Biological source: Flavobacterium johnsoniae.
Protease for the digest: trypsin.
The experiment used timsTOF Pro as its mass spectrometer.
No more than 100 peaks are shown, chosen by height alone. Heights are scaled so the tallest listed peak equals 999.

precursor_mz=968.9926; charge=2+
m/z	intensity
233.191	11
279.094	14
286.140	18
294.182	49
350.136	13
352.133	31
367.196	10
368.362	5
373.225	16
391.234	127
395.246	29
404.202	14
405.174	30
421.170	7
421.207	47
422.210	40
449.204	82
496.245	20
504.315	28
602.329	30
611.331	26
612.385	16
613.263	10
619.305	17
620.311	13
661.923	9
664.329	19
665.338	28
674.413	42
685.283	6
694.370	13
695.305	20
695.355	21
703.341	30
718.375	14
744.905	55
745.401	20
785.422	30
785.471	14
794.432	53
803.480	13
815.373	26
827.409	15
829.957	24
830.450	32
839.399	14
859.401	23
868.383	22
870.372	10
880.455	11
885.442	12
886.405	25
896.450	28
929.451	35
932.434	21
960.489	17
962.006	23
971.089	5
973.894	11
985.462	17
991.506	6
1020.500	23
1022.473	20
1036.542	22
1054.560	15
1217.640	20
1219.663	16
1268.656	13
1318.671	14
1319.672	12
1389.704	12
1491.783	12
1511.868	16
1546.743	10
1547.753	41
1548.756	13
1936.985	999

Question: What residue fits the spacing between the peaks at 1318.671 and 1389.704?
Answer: A gap of 71.033 fits alanine (A), residue mass 71.037.

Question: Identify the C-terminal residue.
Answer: K, that is, lysine.

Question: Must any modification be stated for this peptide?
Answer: None to report.

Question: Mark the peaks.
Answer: 294.182 y2 +FK, 391.234 y3 +P, 504.315 y4 +I, 674.413 y6 +GL, 1054.560 y9 +HDQ, 1217.640 y10 +Y, 1318.671 y11 +T, 1389.704 y12 +A, 695.355 y12++, 744.905 y13++ +V, 794.432 y14++ +V, 829.957 y15++ +A, 279.094 b2 +YD, 350.136 b3 +A, 449.204 b4 +V, 619.305 b6 +VA, 1546.743 b14, 785.471 y7-NH3, 1036.542 y9-H2O, 785.422 y14-H2O++, 421.207 a4, 960.489 precursor-NH3++, 286.140 int. DAV, 620.311 b6 iso1, 745.401 y13++ iso1, 1319.672 y11 iso1

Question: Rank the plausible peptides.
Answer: YDAVVATYHDQGLIPFK [firm, 99%]